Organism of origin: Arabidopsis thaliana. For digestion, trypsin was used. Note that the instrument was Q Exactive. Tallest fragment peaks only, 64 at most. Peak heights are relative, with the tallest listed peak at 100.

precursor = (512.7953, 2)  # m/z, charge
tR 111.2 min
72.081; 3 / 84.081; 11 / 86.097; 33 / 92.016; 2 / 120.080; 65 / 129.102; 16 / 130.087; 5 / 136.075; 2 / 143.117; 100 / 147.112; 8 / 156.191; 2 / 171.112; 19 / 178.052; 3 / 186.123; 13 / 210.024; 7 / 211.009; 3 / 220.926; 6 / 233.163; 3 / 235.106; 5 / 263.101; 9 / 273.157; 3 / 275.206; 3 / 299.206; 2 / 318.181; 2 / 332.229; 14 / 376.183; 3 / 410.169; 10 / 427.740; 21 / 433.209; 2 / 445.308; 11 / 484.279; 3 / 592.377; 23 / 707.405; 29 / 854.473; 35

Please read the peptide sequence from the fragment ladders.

The precursor ion (m/z 512.7953, charge 2+) has a neutral mass of 1023.576 Da.

y ladder (C-terminus first), start = water + proton (19.018):
y1 147.112: +128.094 = K
y2 275.206: +128.094 = K
y3 332.229: +57.023 = G
y4 445.308: +113.079 = L/I
y5 592.377: +147.069 = F
y6 707.405: +115.028 = D
y7 854.473: +147.068 = F
Gap from the last y ion to MH+: 170.11 = possibly A + V, or G + L/I (order not shown)

Stepping through the b ions from the N-terminus, beginning from a proton (1.007):
b2 171.112: +170.105 = possibly A + V, or G + L/I (order not shown)
b3 318.181: +147.069 = F
b4 433.209: +115.028 = D

So far the sequence reads <170.105>FDFLGKK, with masses in place of the unread parts. Leu and Ile weigh the same, so both are written L.

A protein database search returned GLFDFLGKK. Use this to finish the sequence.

- GL: calculated 170.106, observed 170.105
Whole peptide: calculated 1023.575 Da, measured 1023.576.

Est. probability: 99%
Fragment matches: [(84.08, "imm. K-NH3"), (86.10, "imm. L/I"), (120.08, "imm. F"), (129.10, "y1-H2O"), (130.09, "y1-NH3"), (143.12, "a2"), (147.11, "y1"), (171.11, "b2"), (186.12, "int. GK"), (235.11, "int. FD-CO"), (263.10, "int. FD"), (275.21, "y2"), (299.21, "int. LGK"), (318.18, "b3"), (332.23, "y3"), (376.18, "int. LFD"), (410.17, "int. FDF"), (427.74, "y7²⁺"), (433.21, "b4"), (445.31, "y4"), (484.28, "y8²⁺"), (592.38, "y5"), (707.41, "y6"), (854.47, "y7")]